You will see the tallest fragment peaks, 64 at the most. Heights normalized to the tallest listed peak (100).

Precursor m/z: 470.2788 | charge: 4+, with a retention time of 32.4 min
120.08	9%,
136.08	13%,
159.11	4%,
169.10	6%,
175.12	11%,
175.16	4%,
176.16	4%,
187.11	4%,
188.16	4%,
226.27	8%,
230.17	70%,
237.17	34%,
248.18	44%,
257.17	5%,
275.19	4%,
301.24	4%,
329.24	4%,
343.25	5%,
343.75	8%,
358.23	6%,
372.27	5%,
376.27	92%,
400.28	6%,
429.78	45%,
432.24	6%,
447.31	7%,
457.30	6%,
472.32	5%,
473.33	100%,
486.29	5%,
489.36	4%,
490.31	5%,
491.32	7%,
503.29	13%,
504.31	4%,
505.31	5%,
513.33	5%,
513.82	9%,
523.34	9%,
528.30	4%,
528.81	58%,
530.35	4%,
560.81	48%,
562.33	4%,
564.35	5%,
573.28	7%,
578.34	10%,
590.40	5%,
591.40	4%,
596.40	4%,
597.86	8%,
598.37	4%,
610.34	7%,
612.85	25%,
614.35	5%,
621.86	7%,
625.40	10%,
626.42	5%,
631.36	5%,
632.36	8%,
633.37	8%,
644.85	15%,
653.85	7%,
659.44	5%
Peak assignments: 159.11 [internal VS-CO] | 169.10 [internal VS-H2O] | 187.11 [internal VS] | 230.17 [whole tag] | 237.17 [y2^2] | 301.24 [a1] | 343.75 [b2^2] | 376.27 [y1] | 429.78 [b4^2] | 473.33 [y2] | 503.29 [b5^2] | 560.81 [b6^2] | 610.34 [b7^2] | 644.85 [b8-H2O^2] | 653.85 [b8^2]
Putative IDs:
1. (tmt)-VK(tmt)GDM(ox)DVSVPK(tmt): 99%
Modifications: a TMT 6/10/11-plex tag on the N-terminus, a TMT 6/10/11-plex tag on K2, oxidation on M5 and a TMT 6/10/11-plex tag on K11 | Formula: C74[13C]12H147N16[15N]3O24S | Monoisotopic mass: 1877.0901 Da | Precursor error: -2.1 ppm | Cleavages seen: 8 of 10 | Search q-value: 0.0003 | Protein match: Neuroblast differentiation-associated protein AHNAK (AHNAK, Q09666) | Species: Homo sapiens | Order taken from the database: V1-K2, G3-D4

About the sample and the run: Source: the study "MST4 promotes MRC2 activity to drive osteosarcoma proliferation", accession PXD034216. Species of origin: Homo sapiens. Sample details: strain: SaOS-2; material: osteosarcoma cells; tmt mix: MST4 overexpression and empty vector control, three replicates each. Proteins were cut into peptides with trypsin. Acquisition: HCD on Orbitrap Fusion.